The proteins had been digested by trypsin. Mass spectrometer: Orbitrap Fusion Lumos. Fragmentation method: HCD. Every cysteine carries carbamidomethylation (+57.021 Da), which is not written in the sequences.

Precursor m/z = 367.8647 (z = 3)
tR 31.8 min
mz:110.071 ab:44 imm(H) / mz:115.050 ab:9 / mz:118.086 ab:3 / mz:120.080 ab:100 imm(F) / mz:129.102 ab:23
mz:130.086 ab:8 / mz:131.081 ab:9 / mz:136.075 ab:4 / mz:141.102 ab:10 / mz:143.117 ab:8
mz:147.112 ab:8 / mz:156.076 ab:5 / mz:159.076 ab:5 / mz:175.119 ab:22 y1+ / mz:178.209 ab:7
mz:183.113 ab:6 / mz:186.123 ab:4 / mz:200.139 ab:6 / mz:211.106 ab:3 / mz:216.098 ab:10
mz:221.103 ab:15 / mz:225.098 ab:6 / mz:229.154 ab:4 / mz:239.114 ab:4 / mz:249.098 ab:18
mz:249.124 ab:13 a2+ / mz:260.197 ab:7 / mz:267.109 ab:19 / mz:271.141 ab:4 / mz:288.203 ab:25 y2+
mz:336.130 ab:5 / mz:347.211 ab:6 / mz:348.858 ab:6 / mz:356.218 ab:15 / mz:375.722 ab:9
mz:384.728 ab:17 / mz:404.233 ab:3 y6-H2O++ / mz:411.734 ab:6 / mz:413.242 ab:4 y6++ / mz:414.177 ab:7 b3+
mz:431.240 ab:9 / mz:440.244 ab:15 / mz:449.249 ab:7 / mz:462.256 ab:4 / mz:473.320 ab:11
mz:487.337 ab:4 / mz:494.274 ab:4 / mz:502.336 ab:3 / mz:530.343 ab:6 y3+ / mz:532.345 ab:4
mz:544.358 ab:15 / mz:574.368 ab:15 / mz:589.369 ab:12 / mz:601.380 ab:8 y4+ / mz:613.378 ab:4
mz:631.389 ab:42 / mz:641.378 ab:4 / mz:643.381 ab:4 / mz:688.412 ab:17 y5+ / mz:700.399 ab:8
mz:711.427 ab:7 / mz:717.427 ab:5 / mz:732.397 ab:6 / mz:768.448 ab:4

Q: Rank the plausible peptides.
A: FEHSAK[+114.0429]LR
Reliability: confident
Close rivals: nothing close

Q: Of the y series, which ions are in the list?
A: y1, y2, y3, y4, y5 and y6.

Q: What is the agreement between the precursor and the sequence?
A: Computed m/z 367.8648, giving -0.4 ppm error.

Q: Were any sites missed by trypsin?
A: Missed cleavages: none.